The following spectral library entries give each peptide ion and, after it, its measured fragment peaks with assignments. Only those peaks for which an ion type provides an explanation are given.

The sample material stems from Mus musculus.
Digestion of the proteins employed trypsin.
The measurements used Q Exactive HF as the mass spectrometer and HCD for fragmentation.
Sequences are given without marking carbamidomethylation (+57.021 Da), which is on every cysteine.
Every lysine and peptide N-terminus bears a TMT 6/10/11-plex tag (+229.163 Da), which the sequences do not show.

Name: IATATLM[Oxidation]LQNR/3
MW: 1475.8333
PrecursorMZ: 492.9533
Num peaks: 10
158.092 11 y1-NH3
175.119 41 y1
230.170 100 whole tag
315.259 16 a1
343.254 26 b1
414.291 27 b2
567.802 5 y10++
586.376 3 b4
962.500 3 y8
1134.598 5 y10
Assignment confidence: high

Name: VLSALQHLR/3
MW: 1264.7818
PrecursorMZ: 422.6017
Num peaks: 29
158.092 12 y1-NH3
175.119 75 y1
213.135 3 y3++
223.155 18 int HL-CO
230.170 45 whole tag
251.150 27 int HL
266.125 9 int QH
271.177 10 y2-NH3
288.203 37 y2
301.243 30 a1
329.238 73 b1
379.209 13 int LQH
408.235 10 y3-NH3
414.328 8 a2
425.262 45 y3
442.322 57 b2
501.360 10 a3
511.344 52 b3-H2O
529.355 100 b3
535.310 7 y4-H2O
536.294 29 y4-NH3
553.321 34 y4
572.397 16 a4
582.382 18 b4-H2O
600.392 53 b4
666.404 9 y5
713.477 9 b5
737.442 3 y6
824.473 2 y7
Assignment confidence: very high

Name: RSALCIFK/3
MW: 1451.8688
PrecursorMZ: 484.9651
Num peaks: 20
120.081 73 imm(F)
133.043 58 imm(C(cam))
230.170 100 whole tag
237.156 7 b2++
376.275 86 y1
386.272 7 b1
409.232 7 b5++
456.278 19 b2-NH3
516.345 6 a3
523.345 98 y2
527.315 61 b3-NH3
544.341 15 b3
629.430 8 a4
636.429 16 y3
640.399 39 b4-NH3
657.425 14 b4
789.460 7 a5
796.461 11 y4
800.430 16 b5-NH3
817.458 6 b5
Assignment confidence: very high

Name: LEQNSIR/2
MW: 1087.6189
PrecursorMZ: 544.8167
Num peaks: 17
158.093 28 y1-NH3
175.119 91 y1
230.171 100 whole tag
271.177 8 y2-NH3
288.203 10 y2
315.259 18 a1
343.254 36 b1
444.302 10 a2
472.252 8 y4-NH3
472.298 32 b2
600.355 32 b3
617.337 22 y5
714.400 29 b4
746.380 11 y6
773.437 20 a5
783.421 4 b5-H2O
801.431 18 b5
Assignment confidence: very high